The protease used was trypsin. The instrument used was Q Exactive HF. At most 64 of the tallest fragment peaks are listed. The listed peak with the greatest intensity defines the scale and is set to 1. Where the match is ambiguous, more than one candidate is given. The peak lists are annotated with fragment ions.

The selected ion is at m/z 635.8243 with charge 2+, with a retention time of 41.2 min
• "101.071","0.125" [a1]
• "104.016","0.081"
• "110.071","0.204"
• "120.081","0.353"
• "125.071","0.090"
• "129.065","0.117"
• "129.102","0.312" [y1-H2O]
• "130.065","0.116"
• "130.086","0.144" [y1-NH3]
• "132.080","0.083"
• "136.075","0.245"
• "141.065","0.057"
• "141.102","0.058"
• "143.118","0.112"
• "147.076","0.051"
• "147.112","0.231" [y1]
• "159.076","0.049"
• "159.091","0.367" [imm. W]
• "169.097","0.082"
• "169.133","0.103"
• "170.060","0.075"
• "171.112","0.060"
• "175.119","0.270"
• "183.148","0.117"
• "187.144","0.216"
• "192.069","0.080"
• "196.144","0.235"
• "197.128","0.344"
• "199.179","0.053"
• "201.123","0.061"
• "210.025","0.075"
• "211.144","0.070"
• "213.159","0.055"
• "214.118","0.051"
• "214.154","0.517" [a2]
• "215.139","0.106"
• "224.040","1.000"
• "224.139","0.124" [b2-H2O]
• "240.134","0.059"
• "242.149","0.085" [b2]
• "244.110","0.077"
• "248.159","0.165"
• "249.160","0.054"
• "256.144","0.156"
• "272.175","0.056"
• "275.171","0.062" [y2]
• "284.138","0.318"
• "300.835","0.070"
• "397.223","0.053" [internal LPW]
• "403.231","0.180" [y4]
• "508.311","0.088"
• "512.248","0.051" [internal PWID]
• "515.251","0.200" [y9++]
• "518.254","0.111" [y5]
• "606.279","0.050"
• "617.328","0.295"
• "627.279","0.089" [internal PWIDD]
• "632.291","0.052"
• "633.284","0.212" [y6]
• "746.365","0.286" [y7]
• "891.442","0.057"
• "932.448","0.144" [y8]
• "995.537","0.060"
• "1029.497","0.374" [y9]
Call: QLPWIDDGAQK 99%
Modifications: none
Formula: C57H87N15O18
Monoisotopic mass: 1269.6354 Da
Share of listed intensity explained: 37%
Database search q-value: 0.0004
Observed mass: 1269.634 Da
Residues the ladder does not order: Q1-L2, G8-A9